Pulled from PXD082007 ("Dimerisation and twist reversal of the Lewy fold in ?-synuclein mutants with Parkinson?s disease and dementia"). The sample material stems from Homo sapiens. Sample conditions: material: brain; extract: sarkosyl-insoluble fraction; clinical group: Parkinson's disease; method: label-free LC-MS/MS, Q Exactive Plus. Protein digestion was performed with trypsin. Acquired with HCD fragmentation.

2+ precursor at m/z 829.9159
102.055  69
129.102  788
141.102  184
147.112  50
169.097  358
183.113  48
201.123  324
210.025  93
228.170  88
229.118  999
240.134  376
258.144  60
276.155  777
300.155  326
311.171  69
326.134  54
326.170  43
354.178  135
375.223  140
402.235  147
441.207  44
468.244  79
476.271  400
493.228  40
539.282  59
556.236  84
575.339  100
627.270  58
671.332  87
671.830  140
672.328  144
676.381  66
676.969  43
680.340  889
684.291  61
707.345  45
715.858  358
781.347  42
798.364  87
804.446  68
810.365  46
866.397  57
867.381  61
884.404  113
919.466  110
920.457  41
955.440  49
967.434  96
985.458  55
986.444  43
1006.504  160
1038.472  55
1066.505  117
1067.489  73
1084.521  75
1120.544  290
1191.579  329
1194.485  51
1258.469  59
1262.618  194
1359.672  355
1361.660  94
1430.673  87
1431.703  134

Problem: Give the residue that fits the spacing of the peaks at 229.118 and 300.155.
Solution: Gap of 71.037 observed, consistent with residue mass 71.037 for alanine (A).

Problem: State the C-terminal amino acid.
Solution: Glutamate (E).

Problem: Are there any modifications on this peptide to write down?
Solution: No.

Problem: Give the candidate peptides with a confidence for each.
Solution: VEAPAANSDQTVTVKE
ID confidence: firm

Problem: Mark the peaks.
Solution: 276.16 (y2), 375.22 (y3), 476.27 (y4), 575.34 (y5), 676.38 (y6), 804.45 (y7), 919.47 (y8), 1006.50 (y9), 1120.54 (y10), 1191.58 (y11), 1262.62 (y12), 1359.67 (y13), 680.34 (y13²⁺), 715.86 (y14²⁺), 229.12 (b2), 300.16 (b3), 468.24 (b5), 539.28 (b6), 258.14 (y2-H2O), 671.33 (y13-H2O²⁺), 671.83 (y13-NH3²⁺), 707.35 (y14-NH3²⁺), 201.12 (a2), 141.10 (AP-CO internal), 169.10 (AP internal), 228.17 (VK internal), 240.13 (APA internal), 311.17 (APAA internal), 354.18 (PAAN internal), 441.21 (PAANS internal), 556.24 (PAANSD internal), 102.06 (imm(E)), 672.33 (y13-NH3²⁺+i)

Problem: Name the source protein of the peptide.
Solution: Brain acid soluble protein 1 (BASP1, P80723), residues 212 to 227.